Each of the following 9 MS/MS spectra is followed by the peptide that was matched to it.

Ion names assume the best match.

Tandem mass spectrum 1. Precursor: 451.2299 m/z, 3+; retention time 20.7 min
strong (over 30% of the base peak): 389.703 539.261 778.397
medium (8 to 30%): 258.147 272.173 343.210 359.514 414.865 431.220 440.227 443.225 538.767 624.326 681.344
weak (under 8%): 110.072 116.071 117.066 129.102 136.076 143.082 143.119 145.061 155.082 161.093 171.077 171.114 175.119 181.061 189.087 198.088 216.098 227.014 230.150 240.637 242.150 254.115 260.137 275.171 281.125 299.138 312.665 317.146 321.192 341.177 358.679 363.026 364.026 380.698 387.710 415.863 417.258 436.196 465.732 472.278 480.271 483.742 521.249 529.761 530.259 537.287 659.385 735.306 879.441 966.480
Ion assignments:
y1 +R	175.119
y2 +P	272.173
y3 +A	343.210
y4 +H	480.271
y4++	240.637
y5 +G	537.287
y6 +S	624.326
y6++	312.665
y7 +G	681.344
y7++	341.177
y8 +P	778.397
y8++	389.703
y9 +T	879.441
y9++	440.227
y10 +S	966.480
y10++	483.742
b2 +SG	145.061
b3 +I	258.147
y8-H2O++	380.698
y9-H2O++	431.220
y11-H2O++	538.767
y11-NH3++	539.261
a2	117.066
a3	230.150
internal GI-CO	143.119
internal PG	155.082
internal ST-CO	161.093
internal ST-H2O	171.077
internal GI	171.114
internal ST	189.087
internal QS-H2O	198.088
internal QS	216.098
internal IQ	242.150
internal PGSG	299.138
internal QST	317.146
internal PGSGH	436.196
imm(H)	110.072
Possible peptides:
  SGIQSTPGSGHAPR - confident, 99%
Chemical formula: C55H90N20O20
Calculated mass: 1350.6640 Da
Precursor error: +2.8 ppm
Explained intensity: 77%

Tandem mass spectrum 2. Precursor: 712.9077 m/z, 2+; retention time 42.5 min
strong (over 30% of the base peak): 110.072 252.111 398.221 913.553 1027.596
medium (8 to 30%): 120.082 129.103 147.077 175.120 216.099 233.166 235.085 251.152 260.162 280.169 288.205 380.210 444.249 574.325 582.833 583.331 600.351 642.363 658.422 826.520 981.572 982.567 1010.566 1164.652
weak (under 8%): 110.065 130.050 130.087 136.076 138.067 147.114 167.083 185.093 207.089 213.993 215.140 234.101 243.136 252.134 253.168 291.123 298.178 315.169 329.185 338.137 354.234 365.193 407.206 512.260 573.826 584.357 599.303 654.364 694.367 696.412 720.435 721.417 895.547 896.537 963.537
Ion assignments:
y1 +Q	147.077
y2 +L	260.162
y4 +PS	444.249
y5 +R	600.351
y7 +IL	826.520
y8 +S	913.553
y9 +N	1027.596
y10 +H	1164.652
y10++	582.833
b3 +FLH	398.221
b4 +N	512.260
b5 +S	599.303
b8 +ILR	981.572
b10++ +PS	583.331
y1-NH3	130.050
y2-NH3	243.136
y3-H2O	329.185
y6-NH3	696.412
y8-H2O	895.547
y9-NH3	1010.566
y10-H2O++	573.826
b3-H2O	380.210
b6-H2O	694.367
b10-H2O++	574.325
a2	233.166
internal PS-H2O	167.083
internal PS	185.093
internal LH	251.152
internal HN	252.111
internal PSL-H2O	280.169
internal PSL	298.178
internal NSI	315.169
internal LHN	365.193
imm(H)	110.072
imm(F)	120.082
b8 isotope	982.567
Possible peptides:
  FLHNSILRPSLQ - confident, 99%
Chemical formula: C65H105N19O17
Calculated mass: 1423.7936 Da
Precursor error: +5.1 ppm
Explained intensity: 78%

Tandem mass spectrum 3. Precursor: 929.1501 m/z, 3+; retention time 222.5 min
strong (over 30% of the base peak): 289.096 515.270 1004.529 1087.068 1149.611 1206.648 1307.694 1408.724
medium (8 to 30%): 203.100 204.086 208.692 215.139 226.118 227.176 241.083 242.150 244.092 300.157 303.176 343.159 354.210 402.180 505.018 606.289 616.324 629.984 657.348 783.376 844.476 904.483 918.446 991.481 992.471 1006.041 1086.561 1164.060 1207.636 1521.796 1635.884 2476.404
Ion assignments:
y2 +QR	303.176
y6	844.476
y9 +PAH	1149.611
y10 +G	1206.648
y11 +T	1307.694
y12 +T	1408.724
y13 +L	1521.796
y14 +N	1635.884
y18++	1004.529
b2 +C[Carbamidomethyl]Q	289.096
b3 +L	402.180
b4 +L	515.270
internal LT	215.139
internal PGA	226.118
internal LL	227.176
internal QL	242.150
Possible peptides:
  C[Carbamidomethyl]QLLVYPGAFNLTTGPAHWELLQR via the M+1 peak - fairly confident, 90%
Chemical formula: C128H194N34O34S
Calculated mass: 2783.4217 Da
Explained intensity: 63%

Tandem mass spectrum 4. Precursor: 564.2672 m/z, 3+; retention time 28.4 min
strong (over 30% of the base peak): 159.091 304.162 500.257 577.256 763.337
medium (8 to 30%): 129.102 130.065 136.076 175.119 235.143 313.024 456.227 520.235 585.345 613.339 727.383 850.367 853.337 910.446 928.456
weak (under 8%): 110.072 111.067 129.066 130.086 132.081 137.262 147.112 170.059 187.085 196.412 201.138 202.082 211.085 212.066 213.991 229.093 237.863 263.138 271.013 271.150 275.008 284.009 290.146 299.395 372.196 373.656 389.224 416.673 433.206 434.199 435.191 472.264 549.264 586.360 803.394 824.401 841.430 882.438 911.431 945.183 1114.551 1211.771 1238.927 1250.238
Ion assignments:
y1 +R	175.119
y2 +E	304.162
y3 +E	433.206
y4 +S	520.235
y5 +G	577.256
y6 +W	763.337
y7 +S	850.367
b2 +RN	271.150
b3 +T	372.196
b4 +Q	500.257
b5 +I	613.339
b6 +N	727.383
b7 +N	841.430
b8 +S	928.456
b9 +W	1114.551
y6-NH3++	373.656
b7-NH3	824.401
b8-H2O	910.446
b8-NH3	911.431
b9-NH3++	549.264
a4	472.264
a5	585.345
internal NS	202.082
internal NN	229.093
imm(W)	159.091
Possible peptides:
  RNTQINNSWGSEER - confident, 99%
Chemical formula: C68H107N25O26
Calculated mass: 1689.7819 Da
Precursor error: -1.3 ppm
Explained intensity: 70%

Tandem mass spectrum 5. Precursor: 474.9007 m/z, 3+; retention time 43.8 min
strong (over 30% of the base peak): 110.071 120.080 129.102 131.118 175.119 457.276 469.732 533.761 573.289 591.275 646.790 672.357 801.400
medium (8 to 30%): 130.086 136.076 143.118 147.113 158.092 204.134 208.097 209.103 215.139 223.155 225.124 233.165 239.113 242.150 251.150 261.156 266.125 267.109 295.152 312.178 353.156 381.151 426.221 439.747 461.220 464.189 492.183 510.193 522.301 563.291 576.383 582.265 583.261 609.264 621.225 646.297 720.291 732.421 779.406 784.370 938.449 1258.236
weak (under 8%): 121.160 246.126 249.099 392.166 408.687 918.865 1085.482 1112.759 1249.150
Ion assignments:
y1 +R	175.119
y2 +H	312.178
y3 +N	426.221
y4 +F	573.289
y5 +V	672.357
y6 +E	801.400
y7 +H	938.449
y7++	469.732
y9++ +GA	533.761
y10++ +N[Deamidated]	591.275
b2 +LQ	242.150
y1-NH3	158.092
y2-NH3	295.152
y6-NH3	784.370
y7-NH3++	461.220
y10-H2O++	582.265
y11-H2O++	646.297
y11-NH3++	646.790
b2-NH3	225.124
internal AH	209.103
internal HE-CO	239.113
internal HE-H2O	249.099
internal GAH	266.125
internal HE	267.109
internal N[Deamidated]GAH	381.151
imm(H)	110.071
imm(F)	120.080
Possible peptides:
  LQN[Deamidated]GAHEVFNHR - confident, 99%
Chemical formula: C61H91N21O19
Calculated mass: 1421.6800 Da
Precursor error: +0.2 ppm
Explained intensity: 59%

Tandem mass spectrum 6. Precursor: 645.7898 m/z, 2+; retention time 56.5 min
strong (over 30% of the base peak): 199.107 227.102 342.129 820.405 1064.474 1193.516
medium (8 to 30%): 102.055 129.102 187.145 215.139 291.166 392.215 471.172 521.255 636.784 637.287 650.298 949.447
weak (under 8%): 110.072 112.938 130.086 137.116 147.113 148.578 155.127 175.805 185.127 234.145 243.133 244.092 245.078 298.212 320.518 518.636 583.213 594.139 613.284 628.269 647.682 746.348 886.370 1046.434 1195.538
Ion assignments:
y1 +K	147.113
y2 +S	234.145
y3 +G	291.166
y4 +T	392.215
y5 +E	521.255
y6 +E	650.298
y8 +GL	820.405
y9 +E	949.447
y10 +D	1064.474
y11 +E	1193.516
b2 +PE	227.102
b3 +D	342.129
b4 +E	471.172
y1-H2O	129.102
y1-NH3	130.086
a2	199.107
p-H2O++	636.784
internal LE-CO	215.139
internal LE	243.133
internal ED	245.078
imm(E)	102.055
p-H2O++ isotope	637.287
Possible peptides:
  PEDEGLEETGSK - confident, 99%
Chemical formula: C52H83N13O25
Calculated mass: 1289.5623 Da
Precursor error: +2.1 ppm
Explained intensity: 85%

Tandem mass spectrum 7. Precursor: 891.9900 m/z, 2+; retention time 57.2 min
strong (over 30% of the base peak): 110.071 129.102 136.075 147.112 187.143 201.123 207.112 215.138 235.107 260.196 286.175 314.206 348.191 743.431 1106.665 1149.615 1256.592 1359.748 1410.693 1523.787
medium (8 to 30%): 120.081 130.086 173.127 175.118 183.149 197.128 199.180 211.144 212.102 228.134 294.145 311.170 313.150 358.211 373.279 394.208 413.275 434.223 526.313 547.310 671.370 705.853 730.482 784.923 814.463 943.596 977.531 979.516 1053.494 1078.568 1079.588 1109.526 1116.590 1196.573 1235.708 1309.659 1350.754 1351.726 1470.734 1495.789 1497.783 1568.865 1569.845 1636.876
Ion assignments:
y1 +K	147.112
y2 +I	260.196
y3 +I	373.279
y6 +PFL	730.482
y8 +GR	943.596
y9 +Y	1106.665
y10 +E	1235.708
y13++ +AFD	784.923
b2 +TL	215.138
b3 +A	286.175
b9	1053.494
b12 +PFL	1410.693
b12++	705.853
b13 +I	1523.787
b14 +I	1636.876
y1-H2O	129.102
y1-NH3	130.086
b2-H2O	197.128
a2	187.143
a13	1495.789
internal PFL	358.211
imm(F)	120.081
imm(Y)	136.075
Possible peptides:
  TLAFDEYGRPFLIIK - confident, 99%
Chemical formula: C86H131N19O22
Calculated mass: 1781.9716 Da
Precursor error: -3.5 ppm
Explained intensity: 44%

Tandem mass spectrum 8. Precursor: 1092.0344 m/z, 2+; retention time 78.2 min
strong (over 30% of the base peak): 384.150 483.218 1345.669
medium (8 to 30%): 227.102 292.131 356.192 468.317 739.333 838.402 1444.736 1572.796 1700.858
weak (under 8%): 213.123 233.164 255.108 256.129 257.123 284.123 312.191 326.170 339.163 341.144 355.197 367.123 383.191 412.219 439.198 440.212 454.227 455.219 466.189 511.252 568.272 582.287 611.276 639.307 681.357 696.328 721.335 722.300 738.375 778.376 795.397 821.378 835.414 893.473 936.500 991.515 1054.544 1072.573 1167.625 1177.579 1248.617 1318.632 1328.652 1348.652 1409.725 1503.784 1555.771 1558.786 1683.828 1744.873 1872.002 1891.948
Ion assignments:
y2 +IC[Carbamidomethyl]	292.131
y3 +F	439.198
y6 +PLW	835.414
y7 +R	991.515
y9 +GE	1177.579
y10 +A	1248.617
y11 +P	1345.669
y12 +V	1444.736
y13 +Q	1572.796
y14 +Q	1700.858
b3 +[Carbamyl]-GGP	255.108
b4 +E	384.150
b5 +V	483.218
b6 +Q	611.276
b7 +Q	739.333
b8 +V	838.402
b13	1348.652
b15 +PL	1558.786
b16 +W	1744.873
b17 +F	1891.948
y11-NH3	1328.652
y13-NH3	1555.771
y14-NH3	1683.828
b8-NH3	821.378
internal PE	227.102
internal QQ	257.123
internal GPE	284.123
internal PEV	326.170
internal VQQ	356.192
internal GPEV	383.191
internal PEVQ	454.227
internal PEVQQ	582.287
internal PEVQQV	681.357
Possible peptides:
  [Carbamyl]-GGPEVQQVPAGERPLWFIC[Carbamidomethyl] - confident, 99%
Chemical formula: C98H147N27O28S
Calculated mass: 2182.0630 Da
Precursor error: -4.0 ppm
Explained intensity: 74%

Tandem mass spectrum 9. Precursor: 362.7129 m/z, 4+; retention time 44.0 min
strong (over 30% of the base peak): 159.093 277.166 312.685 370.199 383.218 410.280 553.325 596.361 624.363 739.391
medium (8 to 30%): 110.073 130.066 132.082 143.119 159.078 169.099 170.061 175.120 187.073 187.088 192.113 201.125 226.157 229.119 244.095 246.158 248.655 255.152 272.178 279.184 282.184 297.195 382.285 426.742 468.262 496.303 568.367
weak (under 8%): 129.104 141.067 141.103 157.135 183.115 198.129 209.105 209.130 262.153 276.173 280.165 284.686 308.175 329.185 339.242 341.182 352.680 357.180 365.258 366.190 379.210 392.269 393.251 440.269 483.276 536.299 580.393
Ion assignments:
y1 +R	175.120
y2 +A	246.158
y3 +H	383.218
y3++	192.113
y4 +I	496.303
y4++	248.655
y5 +G	553.325
y5++	277.166
y6 +A	624.363
y6++	312.685
y7 +D	739.391
y7++	370.199
y8++ +L	426.742
b2 +KP	226.157
b3 +A	297.195
b4 +I	410.280
b5 +W	596.361
y3-NH3	366.190
y5-NH3	536.299
b2-NH3	209.130
b3-H2O	279.184
b3-NH3	280.165
b4-H2O	392.269
b4-NH3	393.251
a4	382.285
a5	568.367
internal PA-CO	141.103
internal DA-CO	159.078
internal PA	169.099
internal DA	187.073
internal LD-CO	201.125
internal HA	209.105
internal LD	229.119
internal DAG	244.095
internal PAI	282.184
internal GIH	308.175
internal LDAG	357.180
internal AGIH	379.210
internal PAIW	468.262
imm(H)	110.073
imm(W)	159.093
Possible peptides:
  KPAIWLDAGIHAR - confident, 99%
Chemical formula: C67H106N20O16
Calculated mass: 1446.8096 Da
Precursor error: +8.9 ppm
Explained intensity: 84%

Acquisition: Sample origin: Homo sapiens. Tandem mass spectra were obtained by HCD.